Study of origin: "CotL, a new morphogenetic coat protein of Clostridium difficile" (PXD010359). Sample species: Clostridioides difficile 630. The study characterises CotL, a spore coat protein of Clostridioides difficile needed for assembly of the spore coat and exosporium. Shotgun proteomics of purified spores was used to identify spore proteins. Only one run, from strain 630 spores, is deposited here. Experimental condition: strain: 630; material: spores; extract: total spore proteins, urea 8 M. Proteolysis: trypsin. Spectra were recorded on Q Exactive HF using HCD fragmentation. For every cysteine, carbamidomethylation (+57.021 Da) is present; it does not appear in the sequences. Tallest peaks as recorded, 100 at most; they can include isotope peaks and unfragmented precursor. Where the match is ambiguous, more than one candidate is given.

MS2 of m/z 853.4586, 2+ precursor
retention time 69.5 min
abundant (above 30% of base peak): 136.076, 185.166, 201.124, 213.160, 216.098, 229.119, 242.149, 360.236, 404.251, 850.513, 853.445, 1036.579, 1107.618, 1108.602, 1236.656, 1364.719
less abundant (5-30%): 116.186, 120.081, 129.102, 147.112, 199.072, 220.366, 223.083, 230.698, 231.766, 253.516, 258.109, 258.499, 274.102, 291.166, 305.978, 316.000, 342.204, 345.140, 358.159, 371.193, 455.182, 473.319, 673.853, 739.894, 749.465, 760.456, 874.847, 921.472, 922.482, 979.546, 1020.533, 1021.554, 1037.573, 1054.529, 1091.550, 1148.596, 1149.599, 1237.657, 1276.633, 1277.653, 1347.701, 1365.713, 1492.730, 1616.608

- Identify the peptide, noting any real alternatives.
  DIIQEAGETYLIGRK, probability 0.99

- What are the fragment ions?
  * 147.112 = y1
* 360.236 = y3
* 473.319 = y4
* 749.465 = y6
* 850.513 = y7
* 979.546 = y8
* 1036.579 = y9
* 1107.618 = y10
* 1236.656 = y11
* 1364.719 = y12
* 229.119 = b2
* 342.204 = b3
* 129.102 = y1-18
* 1347.701 = y12-17
* 673.853 = y12-18^2
* 201.124 = a2
* 242.149 = int IQ
* 258.109 = int QE
* 371.193 = int IQE
* 136.076 = imm Y
* 1237.657 = y11 13C
* 1365.713 = y12 13C

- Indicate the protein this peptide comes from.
  Protein translocase subunit SecA 2 (secA2, Q183M9), residues 639 to 653.

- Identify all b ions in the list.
  b2 and b3.

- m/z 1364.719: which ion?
  The ion y12 accounts for m/z 1364.719: the last 12 residues (QEAGETYLIGRK), charge 1+.

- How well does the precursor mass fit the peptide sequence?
  Calculation gives m/z 853.4596, hence an error of -1.2 ppm.